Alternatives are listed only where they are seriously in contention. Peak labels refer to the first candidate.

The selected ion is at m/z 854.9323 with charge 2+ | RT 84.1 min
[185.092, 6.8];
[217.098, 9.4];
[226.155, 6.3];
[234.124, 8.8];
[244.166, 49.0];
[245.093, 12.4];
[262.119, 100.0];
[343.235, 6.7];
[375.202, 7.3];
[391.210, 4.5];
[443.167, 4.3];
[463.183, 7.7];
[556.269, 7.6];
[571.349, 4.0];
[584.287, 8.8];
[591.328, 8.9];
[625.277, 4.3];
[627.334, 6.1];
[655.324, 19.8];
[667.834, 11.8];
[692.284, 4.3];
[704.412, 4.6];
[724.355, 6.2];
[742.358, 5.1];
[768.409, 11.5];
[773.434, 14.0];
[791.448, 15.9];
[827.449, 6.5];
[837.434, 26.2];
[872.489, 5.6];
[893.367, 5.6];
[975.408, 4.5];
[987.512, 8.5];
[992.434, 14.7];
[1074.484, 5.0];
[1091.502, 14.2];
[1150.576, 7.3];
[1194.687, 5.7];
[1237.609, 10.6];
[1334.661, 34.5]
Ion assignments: y2 +PK at 244.166, y3 +V at 343.235, y8 at 872.489, y9 +D at 987.512, y10 +Y at 1150.576, y11 +S at 1237.609, y12 +P at 1334.661, y12^2+ at 667.834, b2 +FN at 262.119, b3 +I at 375.202, y2-H2O at 226.155, b2-NH3 at 245.093, a2 at 234.124, int PS at 185.092, int PSYD at 463.183
Interpretation: FNIPSYDTQSNVVPK
Chance of being right: 0.99
Also possible: none close
Modified residues: none | Elemental formula: C77H117N19O25 | Mass error: +1.9 ppm | Intensity explained: 56% | Bonds covered: 8 of 14 | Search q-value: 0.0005 | Protein: Arylphorin (733005, Q1HPP4) | Protein positions: 688-702 | Organism: Bombyx mori | Neutral mass: 1707.850 Da

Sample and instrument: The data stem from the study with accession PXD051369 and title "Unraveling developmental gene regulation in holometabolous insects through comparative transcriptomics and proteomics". The sample material stems from Bombyx mori. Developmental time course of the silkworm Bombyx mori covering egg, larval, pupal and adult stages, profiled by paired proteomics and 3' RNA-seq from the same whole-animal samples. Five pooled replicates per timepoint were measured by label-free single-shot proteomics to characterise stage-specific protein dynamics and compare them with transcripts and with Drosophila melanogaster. The sample: material: whole animal; time: egg, freshly laid (white); stage: egg. The protease here was trypsin. MS2 spectra: HCD, acquired on Orbitrap Exploris 480.